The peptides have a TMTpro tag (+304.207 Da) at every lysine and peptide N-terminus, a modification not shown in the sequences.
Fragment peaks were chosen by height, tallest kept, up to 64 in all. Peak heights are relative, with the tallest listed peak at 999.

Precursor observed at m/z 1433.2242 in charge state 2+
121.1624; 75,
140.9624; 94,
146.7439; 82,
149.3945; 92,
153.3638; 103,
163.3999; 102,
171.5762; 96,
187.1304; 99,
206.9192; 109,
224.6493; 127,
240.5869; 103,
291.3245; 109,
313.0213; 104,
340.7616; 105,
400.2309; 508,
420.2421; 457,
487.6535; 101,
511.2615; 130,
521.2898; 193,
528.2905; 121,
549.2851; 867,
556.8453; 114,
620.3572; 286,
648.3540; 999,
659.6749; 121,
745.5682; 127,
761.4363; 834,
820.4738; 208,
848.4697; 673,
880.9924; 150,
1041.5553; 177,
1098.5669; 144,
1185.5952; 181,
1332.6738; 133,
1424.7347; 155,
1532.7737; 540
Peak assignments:
648.3540  b3
549.2851  b2
761.4363  b4
848.4697  b5
1532.7737  y15
400.2309  y4
420.2421  b1
620.3572  a3
820.4738  a5
521.2898  a2
1185.5952  y12
1098.5669  y11
1332.6738  y13
511.2615  y5-NH3
528.2905  y5
Possible peptides:
#1 DEVLSPSWDSLFSGSQGQLQPGAR (firm, 99%)
PTMs: only the fixed ones; Formula: C119[13C]7H194N32[15N]2O42; Calculated monoisotopic mass: 2864.4265 Da; Matched intensity: 73%; Bonds covered: 11 of 23; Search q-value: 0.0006; Precursor neutral mass: 2864.434 Da; Order not fixed by the main ion series: P6-D9, S10-L11, G14-L19, P21-R24

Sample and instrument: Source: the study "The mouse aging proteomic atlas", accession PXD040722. The sample under study is from Mus musculus. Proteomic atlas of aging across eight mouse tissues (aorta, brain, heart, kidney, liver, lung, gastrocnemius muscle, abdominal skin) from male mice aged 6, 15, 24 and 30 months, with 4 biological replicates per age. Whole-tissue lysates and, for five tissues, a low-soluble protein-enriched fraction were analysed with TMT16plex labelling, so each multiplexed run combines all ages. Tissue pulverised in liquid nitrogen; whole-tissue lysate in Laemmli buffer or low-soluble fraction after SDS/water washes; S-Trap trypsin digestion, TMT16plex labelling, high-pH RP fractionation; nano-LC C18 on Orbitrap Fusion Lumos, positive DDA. The sample: strain: C57BL/6J; genotype: wild type; mixed in run: ages 6, 15, 24 and 30 months. The digesting enzyme was trypsin. The instrument in this experiment was Orbitrap Fusion Lumos.